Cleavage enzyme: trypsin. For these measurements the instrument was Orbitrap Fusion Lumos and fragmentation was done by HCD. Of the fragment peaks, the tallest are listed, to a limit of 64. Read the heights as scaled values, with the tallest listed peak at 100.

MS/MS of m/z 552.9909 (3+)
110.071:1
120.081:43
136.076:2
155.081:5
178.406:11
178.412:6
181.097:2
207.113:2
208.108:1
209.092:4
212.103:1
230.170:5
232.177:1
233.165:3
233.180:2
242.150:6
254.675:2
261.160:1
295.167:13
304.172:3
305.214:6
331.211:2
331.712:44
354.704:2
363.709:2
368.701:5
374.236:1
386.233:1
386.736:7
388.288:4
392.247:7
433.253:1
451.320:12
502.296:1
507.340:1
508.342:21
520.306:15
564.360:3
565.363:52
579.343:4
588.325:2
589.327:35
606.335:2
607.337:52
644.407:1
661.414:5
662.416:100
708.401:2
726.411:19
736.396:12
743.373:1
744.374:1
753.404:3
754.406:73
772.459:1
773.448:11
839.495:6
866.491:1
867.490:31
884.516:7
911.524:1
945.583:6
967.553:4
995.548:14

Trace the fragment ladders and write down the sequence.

The uncharged mass of the precursor at m/z 552.9909 (3+) is 1655.951 Da.

The y ladder begins at 19.018 (water plus a proton) and is read from the C-terminus:
y1 451.320: +432.302 = K(+304.21)
y2 508.342: +57.022 = G
y3 565.363: +57.021 = G
y4 662.416: +97.053 = P
Step from the last y ion to MH+: 994.54 = residues left unassigned

With a proton (1.007) as the starting point, the b ladder from the N-terminus reads:
b1 392.247: +391.240 = S with the terminal +304.21
b2 520.306: +128.059 = Q
b3 607.337: +87.031 = S
b4 754.406: +147.069 = F
b5 867.490: +113.084 = L/I
b6 995.548: +128.058 = Q

The spectrum matches [TMTpro]-SQSFLQPGGK[TMTpro], whose calculated mass is 1655.949 Da. The masses do not tell L from I, so that choice is not read from the ladders.

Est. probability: 0.99
Fragment matches: immonium F (120.081), PG internal (155.081), PGG internal (212.103), FL-CO internal (233.165), LQ internal (242.150), y2++ (254.675), FL internal (261.160), cleaved tag (305.214), y4++ (331.712), b1 (392.247), y1 (451.320), b2-H2O (502.296), y2 (508.342), b2 (520.306), y3 (565.363), a3 (579.343), b3-H2O (589.327), b3 (607.337), y4-H2O (644.407), y4 (662.416), a4 (726.411), b4-H2O (736.396), b4 (754.406), y5-NH3 (773.448), a5 (839.495), b5 (867.490), a6 (967.553), b6 (995.548)